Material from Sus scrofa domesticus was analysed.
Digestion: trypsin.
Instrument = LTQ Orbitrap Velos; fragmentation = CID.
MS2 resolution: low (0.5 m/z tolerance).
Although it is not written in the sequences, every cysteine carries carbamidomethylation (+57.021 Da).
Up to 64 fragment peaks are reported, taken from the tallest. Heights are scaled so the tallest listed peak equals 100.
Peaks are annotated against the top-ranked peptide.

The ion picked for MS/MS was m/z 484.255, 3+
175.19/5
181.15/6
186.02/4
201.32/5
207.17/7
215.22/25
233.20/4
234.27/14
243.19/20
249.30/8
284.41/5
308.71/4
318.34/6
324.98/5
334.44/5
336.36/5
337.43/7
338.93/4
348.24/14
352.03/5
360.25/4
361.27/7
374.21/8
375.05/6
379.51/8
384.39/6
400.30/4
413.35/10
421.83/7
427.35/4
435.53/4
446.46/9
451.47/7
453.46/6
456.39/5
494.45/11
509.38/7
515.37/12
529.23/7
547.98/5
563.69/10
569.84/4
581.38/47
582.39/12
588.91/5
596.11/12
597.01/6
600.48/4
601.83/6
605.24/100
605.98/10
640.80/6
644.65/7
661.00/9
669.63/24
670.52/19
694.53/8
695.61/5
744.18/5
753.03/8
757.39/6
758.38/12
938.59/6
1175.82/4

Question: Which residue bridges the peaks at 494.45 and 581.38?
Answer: The two peaks differ by 86.93; this matches serine (S), residue mass 87.03.

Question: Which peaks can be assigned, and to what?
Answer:
  234.27 y2 +SK
  494.45 y4 +FL
  581.38 y5 +S
  694.53 y6 +L
  938.59 y8 +ED
  547.98 y9^2+ +R
  605.24 y10^2+ +N
  669.63 y11^2+ +E
  243.19 b2 +LE
  757.39 b6
  379.51 b6^2+
  596.11 y10-18^2+
  215.22 a2
  582.39 y5 M+1

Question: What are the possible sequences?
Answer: LENREDLSFLSK, very high

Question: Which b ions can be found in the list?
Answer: b2 and b6.

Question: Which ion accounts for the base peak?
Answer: What appears at m/z 605.24 is y10^2+, namely the last 10 residues (NREDLSFLSK), charge 2+.

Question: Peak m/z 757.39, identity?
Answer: m/z 757.39, ion b6, the first 6 residues (LENRED), charge 1+.